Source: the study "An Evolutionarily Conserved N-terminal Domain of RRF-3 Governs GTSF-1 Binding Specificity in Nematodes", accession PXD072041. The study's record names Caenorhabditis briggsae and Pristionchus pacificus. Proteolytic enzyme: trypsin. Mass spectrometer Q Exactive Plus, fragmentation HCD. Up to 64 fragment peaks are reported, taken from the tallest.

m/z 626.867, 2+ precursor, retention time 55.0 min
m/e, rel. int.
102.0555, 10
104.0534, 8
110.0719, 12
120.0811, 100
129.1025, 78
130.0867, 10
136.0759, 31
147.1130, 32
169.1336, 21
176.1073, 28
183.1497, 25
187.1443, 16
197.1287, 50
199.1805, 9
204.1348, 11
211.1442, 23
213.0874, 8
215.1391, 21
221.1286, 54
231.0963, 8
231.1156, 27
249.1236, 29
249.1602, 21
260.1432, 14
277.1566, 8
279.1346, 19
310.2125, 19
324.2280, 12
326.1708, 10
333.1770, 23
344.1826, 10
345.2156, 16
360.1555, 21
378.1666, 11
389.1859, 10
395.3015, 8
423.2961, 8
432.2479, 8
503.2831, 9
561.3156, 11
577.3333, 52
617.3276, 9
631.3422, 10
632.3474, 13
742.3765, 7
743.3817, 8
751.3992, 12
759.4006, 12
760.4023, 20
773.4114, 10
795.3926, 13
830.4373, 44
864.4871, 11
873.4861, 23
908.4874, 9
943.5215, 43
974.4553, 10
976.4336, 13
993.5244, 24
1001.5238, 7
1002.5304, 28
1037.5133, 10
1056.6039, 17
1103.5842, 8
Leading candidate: VPILGTQQAPTK
Posterior probability: 99%
Alternatives: none close
PTMs: none | Elemental formula: C56H97N15O17 | Bond coverage: 7 of 11 | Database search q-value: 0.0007 | Order taken from the database: T6-A9, P10-T11
Peak identities: y1-H2O 129.10, y11++ 577.33, b2 197.13, y8 830.44, y9 943.52, y1 147.11, a2 169.13, b3 310.21, y10 1056.60, y3 345.22, internal PIL 324.23, y1-NH3 130.09, y7 773.41, b4 423.30, a4 395.30
Probable co-eluting peptide: FTELQQAVGEK/2 at m/z 625.33, with b2 249.12, y3 333.18, b3 378.17, y4 432.25, y5 503.28, y6 631.34, y7 759.40, y9 1001.52